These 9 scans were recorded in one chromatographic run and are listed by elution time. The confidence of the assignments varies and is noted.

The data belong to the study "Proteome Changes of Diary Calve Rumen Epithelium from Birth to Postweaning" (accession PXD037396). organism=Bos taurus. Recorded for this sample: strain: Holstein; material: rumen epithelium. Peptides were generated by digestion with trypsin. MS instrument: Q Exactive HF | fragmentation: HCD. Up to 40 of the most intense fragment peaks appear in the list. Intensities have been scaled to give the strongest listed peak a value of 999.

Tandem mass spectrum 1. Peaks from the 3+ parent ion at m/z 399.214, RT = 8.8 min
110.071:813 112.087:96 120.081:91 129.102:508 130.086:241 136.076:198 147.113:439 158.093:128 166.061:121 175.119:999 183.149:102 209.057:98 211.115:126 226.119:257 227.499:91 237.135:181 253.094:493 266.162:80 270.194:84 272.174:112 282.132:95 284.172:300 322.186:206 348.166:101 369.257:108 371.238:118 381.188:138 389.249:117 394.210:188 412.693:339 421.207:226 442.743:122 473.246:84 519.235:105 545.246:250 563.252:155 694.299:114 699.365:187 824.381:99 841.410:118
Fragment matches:
m/z 110.07: H immonium
m/z 129.10: y1-H2O
m/z 130.09: y1-NH3
m/z 147.11: y1
m/z 282.13: b6++
m/z 371.24: y3-H2O
m/z 389.25: y3
m/z 442.74: y8++
m/z 545.25: b6-H2O
m/z 563.25: b6
m/z 694.30: b7
Interpretation: [Delta:H(2)C(2)]-EGVHGGMINKK [good]
Theoretical neutral mass: 1194.6179 Da; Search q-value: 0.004

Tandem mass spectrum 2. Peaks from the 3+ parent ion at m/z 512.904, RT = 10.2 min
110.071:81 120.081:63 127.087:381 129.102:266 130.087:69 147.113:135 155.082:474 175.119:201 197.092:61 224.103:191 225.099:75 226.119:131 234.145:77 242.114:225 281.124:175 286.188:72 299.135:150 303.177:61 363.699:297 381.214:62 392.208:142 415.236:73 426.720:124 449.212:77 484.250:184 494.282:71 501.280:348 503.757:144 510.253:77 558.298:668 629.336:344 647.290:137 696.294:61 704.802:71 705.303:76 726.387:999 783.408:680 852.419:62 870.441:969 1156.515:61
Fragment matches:
m/z 110.07: H immonium
m/z 120.08: F immonium
m/z 129.10: y1-H2O
m/z 130.09: y1-NH3
m/z 147.11: y1
m/z 226.12: b2-H2O
m/z 234.15: y2
m/z 381.21: y3
m/z 510.25: y4
m/z 647.29: y10++
m/z 696.29: y11-NH3++
m/z 704.80: y11++
m/z 705.30: y11++ iso1
m/z 1156.52: b9
Interpretation: KN[Deamidated]HEEEMKEFSK [good]
Theoretical neutral mass: 1535.6926 Da; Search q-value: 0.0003; Protein match: IF rod domain-containing protein (KRT13, A0A3Q1LJB2)

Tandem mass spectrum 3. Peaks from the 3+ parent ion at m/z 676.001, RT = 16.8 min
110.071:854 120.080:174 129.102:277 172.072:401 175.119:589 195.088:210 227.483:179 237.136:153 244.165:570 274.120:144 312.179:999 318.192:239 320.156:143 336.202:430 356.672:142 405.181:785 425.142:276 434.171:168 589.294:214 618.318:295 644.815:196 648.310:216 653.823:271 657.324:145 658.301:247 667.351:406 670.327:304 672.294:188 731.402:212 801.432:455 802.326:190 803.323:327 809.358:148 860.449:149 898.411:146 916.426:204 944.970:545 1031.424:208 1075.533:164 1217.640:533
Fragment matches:
m/z 110.07: H immonium
m/z 175.12: y1
m/z 195.09: b2
m/z 405.18: b7++
m/z 425.14: b4
m/z 618.32: y5
m/z 648.31: b11++
m/z 670.33: precursor-NH3+++
m/z 731.40: y6
m/z 801.43: y13++
m/z 809.36: b7
m/z 860.45: y7
m/z 944.97: y16++
m/z 1217.64: y10
Interpretation: HGDDLRN[Deamidated]TKQEISEINR [firm]
Theoretical neutral mass: 2024.9875 Da; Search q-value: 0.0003

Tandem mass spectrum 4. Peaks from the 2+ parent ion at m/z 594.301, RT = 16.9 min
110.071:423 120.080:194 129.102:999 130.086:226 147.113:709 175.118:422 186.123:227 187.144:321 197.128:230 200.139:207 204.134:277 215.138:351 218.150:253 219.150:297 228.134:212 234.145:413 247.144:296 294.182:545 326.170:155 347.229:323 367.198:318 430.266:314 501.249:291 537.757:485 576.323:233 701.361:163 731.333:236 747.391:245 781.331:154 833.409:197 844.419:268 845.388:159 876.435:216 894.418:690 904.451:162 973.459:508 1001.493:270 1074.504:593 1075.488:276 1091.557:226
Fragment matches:
m/z 120.08: F immonium
m/z 129.10: y1-H2O
m/z 130.09: y1-NH3
m/z 147.11: y1
m/z 187.14: a2
m/z 197.13: b2-H2O
m/z 215.14: b2
m/z 294.18: y2
m/z 326.17: b3-H2O
m/z 537.76: y9++
m/z 731.33: y6
m/z 844.42: y7
m/z 894.42: b8
m/z 973.46: y8
m/z 1074.50: y9
Interpretation: ITEIKDGDFK, carrying a sodium ion in place of a proton (+21.982 Da) at an undetermined site [good]
Protein match: Decorin (DCN, P21793)

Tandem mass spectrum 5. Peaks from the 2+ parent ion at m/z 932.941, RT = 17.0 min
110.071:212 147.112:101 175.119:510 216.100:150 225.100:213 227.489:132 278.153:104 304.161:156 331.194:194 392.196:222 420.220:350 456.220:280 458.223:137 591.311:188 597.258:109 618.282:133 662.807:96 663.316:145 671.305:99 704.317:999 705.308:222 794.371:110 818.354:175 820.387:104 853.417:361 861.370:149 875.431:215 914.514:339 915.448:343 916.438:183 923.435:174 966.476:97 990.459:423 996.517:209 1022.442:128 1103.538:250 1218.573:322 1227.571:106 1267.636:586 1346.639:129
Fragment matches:
m/z 110.07: H immonium
m/z 147.11: y1
m/z 225.10: b2
m/z 278.15: y2
m/z 392.20: y3
m/z 671.31: b14-H2O++
m/z 820.39: y16++
m/z 923.44: precursor-H2O++
m/z 966.48: y9
Interpretation: HSTGGTNKDFGEGAINMK as its M+1 isotope [good]
Theoretical neutral mass: 1862.8581 Da; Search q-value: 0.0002; Protein match: Desmoglein 3 (DSG3, E1BM91)

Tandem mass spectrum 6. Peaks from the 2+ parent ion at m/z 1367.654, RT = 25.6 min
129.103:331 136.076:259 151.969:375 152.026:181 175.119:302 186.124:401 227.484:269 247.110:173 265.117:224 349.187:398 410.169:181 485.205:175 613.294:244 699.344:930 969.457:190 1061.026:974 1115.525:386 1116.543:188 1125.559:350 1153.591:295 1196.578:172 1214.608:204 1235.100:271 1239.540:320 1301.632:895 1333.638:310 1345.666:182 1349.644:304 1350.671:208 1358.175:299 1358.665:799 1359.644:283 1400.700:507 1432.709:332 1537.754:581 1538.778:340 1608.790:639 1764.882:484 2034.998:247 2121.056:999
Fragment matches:
m/z 136.08: Y immonium
m/z 175.12: y1
m/z 186.12: internal GK
m/z 247.11: b2-H2O
m/z 265.12: b2
m/z 349.19: internal YGK
m/z 410.17: b3-H2O
m/z 485.21: b4
m/z 613.29: b5
m/z 699.34: y5
m/z 969.46: b8
m/z 1061.03: y18++
m/z 1115.53: y8
m/z 1116.54: y19-NH3++
m/z 1125.56: b10
m/z 1153.59: y20++
m/z 1196.58: b11
m/z 1214.61: y9
m/z 1235.10: y21++
m/z 1301.63: y10
m/z 1333.64: b12
m/z 1358.18: precursor-H2O++
m/z 1358.67: precursor-NH3++
m/z 1400.70: y11
m/z 1432.71: b13
m/z 1537.75: y12
m/z 1608.79: y13
m/z 1764.88: y15
m/z 2035.00: b18
m/z 2121.06: y18
Interpretation: YTYGKPMQGVAHVSVC[Carbamidomethyl]QKPYTYR as its M+1 isotope [good]
Theoretical neutral mass: 2732.3203 Da; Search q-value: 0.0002; Protein match: Alpha-2-macroglobulin like 1 (A2ML1, F1MB32)

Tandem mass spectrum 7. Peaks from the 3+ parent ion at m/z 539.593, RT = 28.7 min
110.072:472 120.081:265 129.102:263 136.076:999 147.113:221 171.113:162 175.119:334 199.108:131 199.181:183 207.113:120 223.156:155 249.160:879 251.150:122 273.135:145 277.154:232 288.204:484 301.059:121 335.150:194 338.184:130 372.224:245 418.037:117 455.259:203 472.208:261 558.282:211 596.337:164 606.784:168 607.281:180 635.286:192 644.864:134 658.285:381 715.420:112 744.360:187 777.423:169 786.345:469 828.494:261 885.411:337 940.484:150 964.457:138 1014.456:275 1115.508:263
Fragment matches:
m/z 110.07: H immonium
m/z 136.08: Y immonium
m/z 171.11: internal PT-CO
m/z 175.12: y1
m/z 199.11: internal PT
m/z 249.16: a2
m/z 277.15: b2
m/z 335.15: y2
m/z 472.21: y3
m/z 606.78: y9++
m/z 607.28: y9++ iso1
m/z 635.29: y10++
m/z 658.29: y4
m/z 786.35: y5
m/z 885.41: y6
m/z 1014.46: y7
m/z 1115.51: y8
Interpretation: LYAGPTEVQWHC[Carbamidomethyl]R [firm]
Theoretical neutral mass: 1615.7565 Da; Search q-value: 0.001; Protein match: 3'-phosphoadenosine 5'-phosphosulfate synthase 2 (PAPSS2, A0AAA9SQ55)

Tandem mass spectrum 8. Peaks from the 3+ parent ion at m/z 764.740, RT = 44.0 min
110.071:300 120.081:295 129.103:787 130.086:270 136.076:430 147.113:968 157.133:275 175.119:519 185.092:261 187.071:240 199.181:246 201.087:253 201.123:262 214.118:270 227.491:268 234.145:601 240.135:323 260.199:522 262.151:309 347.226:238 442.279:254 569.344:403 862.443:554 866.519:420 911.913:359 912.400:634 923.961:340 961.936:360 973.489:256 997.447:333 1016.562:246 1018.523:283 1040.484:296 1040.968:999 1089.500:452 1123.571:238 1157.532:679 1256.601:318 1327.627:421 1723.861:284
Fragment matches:
m/z 120.08: b2-H2O++
m/z 129.10: y1-H2O
m/z 130.09: y1-NH3
m/z 147.11: y1
m/z 201.12: internal TV
m/z 214.12: internal NV
m/z 234.15: y2
m/z 240.14: b2-NH3
m/z 347.23: y3
m/z 569.34: b5
m/z 862.44: y17++
m/z 866.52: b8
m/z 923.96: b18++
m/z 973.49: b19++
m/z 1018.52: y20++
m/z 1157.53: y11
m/z 1256.60: y12
m/z 1327.63: y13
m/z 1723.86: y17
Interpretation: KQNVVPTVVAVGSDVDTDVLSK with a sodium ion in place of a proton (+21.982 Da) (unlocalised) [tentative]

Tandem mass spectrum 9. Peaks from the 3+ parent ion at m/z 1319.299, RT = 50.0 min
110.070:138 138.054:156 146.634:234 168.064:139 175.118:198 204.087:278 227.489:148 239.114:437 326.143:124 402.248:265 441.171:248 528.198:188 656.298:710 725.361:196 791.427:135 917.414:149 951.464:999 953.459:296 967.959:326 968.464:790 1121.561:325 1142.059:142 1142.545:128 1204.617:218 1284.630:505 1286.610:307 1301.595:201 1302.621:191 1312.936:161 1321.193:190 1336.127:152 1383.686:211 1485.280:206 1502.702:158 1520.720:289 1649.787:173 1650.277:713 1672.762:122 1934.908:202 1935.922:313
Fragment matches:
m/z 110.07: H immonium
m/z 175.12: y1
m/z 239.11: b2
m/z 326.14: b3
m/z 402.25: y3
m/z 441.17: b4
m/z 528.20: b5
m/z 656.30: b6
m/z 725.36: y6
m/z 951.46: y8
m/z 967.96: y17++
m/z 968.46: y17++ iso1
m/z 1121.56: y10
m/z 1284.63: y11
m/z 1312.94: precursor-NH3+++
m/z 1383.69: y12
m/z 1649.79: y14
m/z 1672.76: b16
m/z 1934.91: y17
m/z 1935.92: y17 iso1
Interpretation: THSDSKPYGPTSVSLDFSLPGMEHVYGIPEHADNLR as its M+2 isotope [good]
Theoretical neutral mass: 3952.8690 Da; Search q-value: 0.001; Protein match: Neutral alpha-glucosidase AB (GANAB, F1N6Y1)